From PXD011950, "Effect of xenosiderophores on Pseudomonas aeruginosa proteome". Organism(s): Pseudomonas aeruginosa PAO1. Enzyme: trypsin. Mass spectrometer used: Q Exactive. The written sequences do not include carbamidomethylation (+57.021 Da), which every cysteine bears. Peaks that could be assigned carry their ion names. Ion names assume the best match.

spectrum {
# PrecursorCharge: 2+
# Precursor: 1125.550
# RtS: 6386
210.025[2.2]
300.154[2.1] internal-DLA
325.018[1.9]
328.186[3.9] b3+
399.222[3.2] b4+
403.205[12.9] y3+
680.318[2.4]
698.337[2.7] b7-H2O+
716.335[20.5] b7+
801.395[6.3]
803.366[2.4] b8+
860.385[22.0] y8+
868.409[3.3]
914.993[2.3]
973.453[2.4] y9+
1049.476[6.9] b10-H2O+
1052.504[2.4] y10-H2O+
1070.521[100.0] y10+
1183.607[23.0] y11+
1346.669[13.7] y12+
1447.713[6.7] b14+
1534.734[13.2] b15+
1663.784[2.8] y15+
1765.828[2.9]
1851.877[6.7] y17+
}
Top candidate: VDLASTESTYLPIGSPTDNNR (prob. 0.99)
Elemental formula: C95H152N26O37; Calculated mass: 2249.0812 Da; Intensity explained: 92%; From protein: PvdL (pvdL, Q9I157); Location: 4023-4043; Species: Pseudomonas aeruginosa; Stretches of unproven order: V1-L3, S5-T6, P16-D18, N19-R21